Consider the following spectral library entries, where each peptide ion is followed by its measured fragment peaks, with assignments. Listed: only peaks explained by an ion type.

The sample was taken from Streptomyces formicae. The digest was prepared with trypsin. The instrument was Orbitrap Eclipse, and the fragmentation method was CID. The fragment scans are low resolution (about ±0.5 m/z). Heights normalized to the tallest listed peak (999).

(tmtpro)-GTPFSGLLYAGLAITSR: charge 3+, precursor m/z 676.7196
262.1	166	y2
363.2	300	y3
364.1	24	y3 isotope
458.2	33	y4-H2O
463.3	66	b2
476.3	730	y4
477.3	87	y4 isotope
482.8	233	b7++
539.3	498	b8++
547.4	397	y5
548.3	73	y5 isotope
621.0	621	b9++
647.4	43	b10-H2O++
656.3	861	b10++
660.5	144	y6
685.0	396	b11++
699.5	24	y7-H2O
707.4	51	b4
717.5	511	y7
718.5	112	y7 isotope
741.4	617	b12++
776.9	999	b13++
788.5	191	y8
789.4	53	y8 isotope
834.0	490	y16++ or b14++
851.4	86	b6
884.5	454	b15++
918.5	156	b16-H2O++
927.7	28	b16++
951.6	267	y9
952.5	64	y9 isotope
964.6	86	b7
1064.6	32	y10
1077.6	49	b8
Probability correct: 0.99